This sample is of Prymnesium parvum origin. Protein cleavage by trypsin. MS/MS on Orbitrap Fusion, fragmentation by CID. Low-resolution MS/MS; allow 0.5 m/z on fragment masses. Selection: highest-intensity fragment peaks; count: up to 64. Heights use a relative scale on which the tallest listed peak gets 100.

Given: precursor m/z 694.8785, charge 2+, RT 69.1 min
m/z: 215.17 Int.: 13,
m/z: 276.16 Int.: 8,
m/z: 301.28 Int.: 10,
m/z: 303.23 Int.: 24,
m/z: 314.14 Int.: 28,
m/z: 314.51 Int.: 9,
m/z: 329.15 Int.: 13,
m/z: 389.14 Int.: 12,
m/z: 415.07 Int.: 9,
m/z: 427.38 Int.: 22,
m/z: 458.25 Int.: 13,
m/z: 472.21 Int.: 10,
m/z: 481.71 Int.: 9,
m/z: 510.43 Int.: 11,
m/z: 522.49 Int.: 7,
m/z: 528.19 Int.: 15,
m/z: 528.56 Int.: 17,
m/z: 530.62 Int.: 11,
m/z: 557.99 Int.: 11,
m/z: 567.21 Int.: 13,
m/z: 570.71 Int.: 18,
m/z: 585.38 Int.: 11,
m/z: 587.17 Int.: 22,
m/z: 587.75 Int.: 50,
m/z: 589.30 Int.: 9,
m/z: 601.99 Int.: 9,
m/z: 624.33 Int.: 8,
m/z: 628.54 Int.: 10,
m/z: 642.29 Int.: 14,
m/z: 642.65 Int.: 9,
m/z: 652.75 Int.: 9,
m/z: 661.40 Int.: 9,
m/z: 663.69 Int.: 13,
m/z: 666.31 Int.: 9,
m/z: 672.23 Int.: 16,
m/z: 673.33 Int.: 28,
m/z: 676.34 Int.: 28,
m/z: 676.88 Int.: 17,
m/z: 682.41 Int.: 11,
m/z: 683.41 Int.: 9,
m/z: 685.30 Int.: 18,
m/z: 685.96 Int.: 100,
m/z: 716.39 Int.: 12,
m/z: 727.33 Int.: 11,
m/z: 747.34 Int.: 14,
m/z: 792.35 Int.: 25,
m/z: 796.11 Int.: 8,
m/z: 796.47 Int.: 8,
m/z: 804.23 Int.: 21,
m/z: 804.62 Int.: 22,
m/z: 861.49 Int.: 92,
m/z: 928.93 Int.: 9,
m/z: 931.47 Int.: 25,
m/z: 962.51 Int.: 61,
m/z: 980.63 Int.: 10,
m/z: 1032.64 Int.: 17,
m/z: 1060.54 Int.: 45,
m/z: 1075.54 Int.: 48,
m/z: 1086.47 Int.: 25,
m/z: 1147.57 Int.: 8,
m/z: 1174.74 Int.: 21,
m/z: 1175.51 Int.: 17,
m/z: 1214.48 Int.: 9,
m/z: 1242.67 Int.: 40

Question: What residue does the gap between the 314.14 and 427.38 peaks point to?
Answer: Here the gap is 113.24, a match for leucine or isoleucine (L/I) with its residue mass of 113.08.

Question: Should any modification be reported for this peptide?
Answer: Yes. What should be reported: carbamidomethylation on C8.

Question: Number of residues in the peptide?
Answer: 14 amino acid residues.

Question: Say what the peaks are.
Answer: y3 = 303.23; y7 = 747.34; y8 = 804.62; y9 = 861.49; y10 = 962.51; y11 = 1075.54; y12 = 1174.74; y12^2+ = 587.75; b2 = 215.17; b3 = 314.14; b4 = 427.38; b5 = 528.56; b6 = 585.38; b7 = 642.29; b11 = 1086.47; b13 = 1242.67; b5-H2O = 510.43; b7-H2O = 624.33; prec-H2O^2+ = 685.96

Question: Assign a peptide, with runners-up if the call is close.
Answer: TIVITGGC(cam)GNLGVK
Conf.: very strong
Runners-up: none close

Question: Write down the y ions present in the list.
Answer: y3, y7, y8, y9, y10, y11 and y12.